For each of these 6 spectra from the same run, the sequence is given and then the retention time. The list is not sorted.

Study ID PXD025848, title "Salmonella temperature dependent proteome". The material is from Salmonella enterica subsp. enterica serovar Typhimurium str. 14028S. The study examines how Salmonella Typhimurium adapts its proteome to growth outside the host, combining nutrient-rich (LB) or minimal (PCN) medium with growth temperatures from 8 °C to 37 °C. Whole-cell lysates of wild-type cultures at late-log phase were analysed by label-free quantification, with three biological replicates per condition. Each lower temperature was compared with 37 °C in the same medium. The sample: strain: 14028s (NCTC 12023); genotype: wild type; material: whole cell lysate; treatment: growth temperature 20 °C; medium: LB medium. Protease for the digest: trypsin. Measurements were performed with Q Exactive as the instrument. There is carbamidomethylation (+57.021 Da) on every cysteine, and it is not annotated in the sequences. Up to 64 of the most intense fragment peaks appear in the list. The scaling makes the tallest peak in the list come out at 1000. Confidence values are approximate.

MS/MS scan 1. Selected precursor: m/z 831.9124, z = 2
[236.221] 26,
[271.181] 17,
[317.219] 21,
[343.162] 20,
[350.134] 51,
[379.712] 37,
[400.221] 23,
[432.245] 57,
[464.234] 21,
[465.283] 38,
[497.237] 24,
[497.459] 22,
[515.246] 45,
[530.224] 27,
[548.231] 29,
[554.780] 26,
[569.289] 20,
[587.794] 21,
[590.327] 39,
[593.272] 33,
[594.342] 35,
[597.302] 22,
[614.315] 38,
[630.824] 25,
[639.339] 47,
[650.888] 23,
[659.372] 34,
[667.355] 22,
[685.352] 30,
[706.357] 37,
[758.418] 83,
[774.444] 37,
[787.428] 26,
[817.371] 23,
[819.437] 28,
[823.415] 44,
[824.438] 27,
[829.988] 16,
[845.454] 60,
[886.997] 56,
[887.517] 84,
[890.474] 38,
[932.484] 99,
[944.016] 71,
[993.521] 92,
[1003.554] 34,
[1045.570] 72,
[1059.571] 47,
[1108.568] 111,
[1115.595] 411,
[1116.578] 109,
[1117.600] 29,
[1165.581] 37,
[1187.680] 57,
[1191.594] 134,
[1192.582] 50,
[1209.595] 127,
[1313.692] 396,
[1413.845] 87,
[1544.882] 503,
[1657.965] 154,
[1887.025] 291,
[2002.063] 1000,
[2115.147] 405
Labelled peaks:
* 464.234 = y4
* 593.272 = y5 +E
* 706.357 = y6 +L
* 819.437 = y7 +L
* 890.474 = y8 +A
* 1115.595 = y10 +PQ
* 1313.692 = y12 +PT
* 350.134 = b3 +YGE
* 548.231 = b5 +PT
* 530.224 = b5-H2O
Putative peptide: YGEPTPQALLESAMR
Match confidence: firm
RT (min): 110.6

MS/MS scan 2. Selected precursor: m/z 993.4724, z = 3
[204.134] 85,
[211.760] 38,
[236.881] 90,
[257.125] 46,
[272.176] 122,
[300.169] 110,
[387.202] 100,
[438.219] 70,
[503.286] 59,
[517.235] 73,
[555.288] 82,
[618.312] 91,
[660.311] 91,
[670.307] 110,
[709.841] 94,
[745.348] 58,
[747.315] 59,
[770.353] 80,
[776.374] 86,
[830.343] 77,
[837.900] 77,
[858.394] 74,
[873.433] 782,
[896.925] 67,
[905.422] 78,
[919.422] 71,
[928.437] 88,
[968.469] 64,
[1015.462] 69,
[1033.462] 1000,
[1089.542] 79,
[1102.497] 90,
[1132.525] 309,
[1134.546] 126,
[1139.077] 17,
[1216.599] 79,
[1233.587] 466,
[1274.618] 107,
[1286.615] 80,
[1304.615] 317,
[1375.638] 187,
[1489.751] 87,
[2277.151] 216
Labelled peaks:
* 204.134 = y2 +GK
* 503.286 = y5 +ALD
* 618.312 = y6 +D
* 776.374 = y8 +SA
* 873.433 = y9 +P
* 1033.462 = y10 +C
* 517.235 = y10++
* 1132.525 = y11 +V
* 1233.587 = y12 +T
* 1304.615 = y13 +A
* 1375.638 = y14 +A
* 745.348 = y15++ +N
* 300.169 = b2 +WL
* 387.202 = b3 +S
* 905.422 = b9
* 1015.462 = y10-H2O
* 1286.615 = y13-H2O
* 555.288 = b5-H2O
* 272.176 = a2
* 257.125 = internal-ANA
Putative peptide: WLSSVSSASPMWVANAATVCPSADALDGK
Match confidence: firm
RT (min): 118.2

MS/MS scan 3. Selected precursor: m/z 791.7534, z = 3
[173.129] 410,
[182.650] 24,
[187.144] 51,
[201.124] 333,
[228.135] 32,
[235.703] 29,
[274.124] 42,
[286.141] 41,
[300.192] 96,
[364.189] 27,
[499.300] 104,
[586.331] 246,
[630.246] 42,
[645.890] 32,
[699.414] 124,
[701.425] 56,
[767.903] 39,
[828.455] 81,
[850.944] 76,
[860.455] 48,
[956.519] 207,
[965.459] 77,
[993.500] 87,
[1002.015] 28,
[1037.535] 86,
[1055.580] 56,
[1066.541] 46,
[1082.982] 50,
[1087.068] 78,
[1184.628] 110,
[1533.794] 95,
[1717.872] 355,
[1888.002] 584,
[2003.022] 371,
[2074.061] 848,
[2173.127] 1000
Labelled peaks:
* 499.300 = y4
* 586.331 = y5 +S
* 699.414 = y6 +I
* 828.455 = y7 +E
* 956.519 = y8 +Q
* 1055.580 = y9 +V
* 1184.628 = y10 +E
* 1888.002 = y17
* 2003.022 = y18 +D
* 1002.015 = y18++
* 2074.061 = y19 +A
* 1037.535 = y19++
* 2173.127 = y20 +V
* 1087.068 = y20++
* 201.124 = b2 +TV
* 300.192 = b3 +V
* 993.500 = y18-NH3++
* 173.129 = a2
* 228.135 = internal-VQ
* 286.141 = internal-VAD
Putative peptide: TVVADGIGQGYKEVQEISPNLR
Match confidence: firm
RT (min): 99.6

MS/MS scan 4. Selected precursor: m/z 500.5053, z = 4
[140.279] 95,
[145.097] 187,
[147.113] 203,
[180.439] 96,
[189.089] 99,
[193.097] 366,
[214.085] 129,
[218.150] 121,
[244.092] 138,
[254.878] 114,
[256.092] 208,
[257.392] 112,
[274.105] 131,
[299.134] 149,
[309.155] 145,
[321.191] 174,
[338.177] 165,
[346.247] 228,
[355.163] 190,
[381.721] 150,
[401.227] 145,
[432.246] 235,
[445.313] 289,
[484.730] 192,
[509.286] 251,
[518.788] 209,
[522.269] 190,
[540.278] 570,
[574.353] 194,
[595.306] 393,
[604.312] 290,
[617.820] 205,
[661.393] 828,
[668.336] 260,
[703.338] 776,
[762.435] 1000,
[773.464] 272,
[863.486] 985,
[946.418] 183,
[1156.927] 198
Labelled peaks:
* 147.113 = y1 +K
* 218.150 = y2 +A
* 346.247 = y3 +K
* 445.313 = y4 +V
* 574.353 = y5 +E
* 661.393 = y6 +S
* 762.435 = y7 +T
* 381.721 = y7++
* 863.486 = y8 +T
* 432.246 = y8++
* 604.312 = y12++
* 274.105 = b3 +EGS
* 509.286 = y10-H2O++
* 595.306 = y12-H2O++
* 256.092 = b3-H2O
* 355.163 = b4-H2O
* 540.278 = b6-H2O
* 703.338 = b7-H2O
* 946.418 = b10-H2O
* 189.089 = internal-TS
* 244.092 = internal-AGD
Putative peptide: EGSVKGYAGDTATTSEVKAK
Match confidence: firm
RT (min): 37.6

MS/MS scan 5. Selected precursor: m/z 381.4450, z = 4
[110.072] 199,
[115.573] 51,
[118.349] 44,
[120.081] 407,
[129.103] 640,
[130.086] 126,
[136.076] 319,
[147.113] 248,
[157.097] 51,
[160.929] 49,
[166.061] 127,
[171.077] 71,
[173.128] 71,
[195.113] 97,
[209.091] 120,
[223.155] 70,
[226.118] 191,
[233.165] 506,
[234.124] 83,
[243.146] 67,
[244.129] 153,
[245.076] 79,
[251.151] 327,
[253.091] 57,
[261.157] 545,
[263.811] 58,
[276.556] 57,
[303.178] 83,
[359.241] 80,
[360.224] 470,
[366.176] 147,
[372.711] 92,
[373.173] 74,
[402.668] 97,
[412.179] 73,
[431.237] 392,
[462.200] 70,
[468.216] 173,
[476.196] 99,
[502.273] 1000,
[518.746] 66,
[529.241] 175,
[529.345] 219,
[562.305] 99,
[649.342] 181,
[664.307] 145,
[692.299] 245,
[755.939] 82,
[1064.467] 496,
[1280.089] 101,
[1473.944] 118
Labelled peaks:
* 147.113 = y1 +K
* 261.157 = y2 +N
* 360.224 = y3 +V
* 251.151 = b2 +LH
* 366.176 = b3 +D
* 529.241 = b4 +Y
* 692.299 = b5 +Y
* 468.216 = b7++ +KD
* 1064.467 = b8 +E
* 129.103 = y1-H2O
* 130.086 = y1-NH3
* 243.146 = y2-H2O
* 244.129 = y2-NH3
* 223.155 = a2
* 664.307 = a5
* 373.173 = internal-KDE
* 110.072 = immonium H
* 136.076 = immonium Y
Putative peptide: LHDYYKDEVVNK
Match confidence: firm
RT (min): 43.5

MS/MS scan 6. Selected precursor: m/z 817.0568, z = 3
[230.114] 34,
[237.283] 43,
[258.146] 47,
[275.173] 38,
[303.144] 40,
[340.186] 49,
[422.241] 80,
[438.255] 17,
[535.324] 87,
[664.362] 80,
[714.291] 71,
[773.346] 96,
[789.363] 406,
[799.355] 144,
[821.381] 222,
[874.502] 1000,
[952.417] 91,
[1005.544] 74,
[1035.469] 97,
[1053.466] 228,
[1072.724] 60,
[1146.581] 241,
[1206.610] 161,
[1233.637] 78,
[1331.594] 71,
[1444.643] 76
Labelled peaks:
* 275.173 = y2 +QK
* 422.241 = y3 +F
* 535.324 = y4 +L
* 664.362 = y5 +E
* 874.502 = y7 +PI
* 1005.544 = y8 +M
* 1233.637 = y10 +NN
* 821.381 = b7
* 952.417 = b8 +M
* 1053.466 = b9 +T
* 258.146 = y2-NH3
* 303.144 = b2-NH3
* 1035.469 = b9-H2O
* 714.291 = b12-NH3++
* 340.186 = internal-PIE
Putative peptide: YRSGEIDMTYNNMPIELFQK
Match confidence: firm
RT (min): 108.3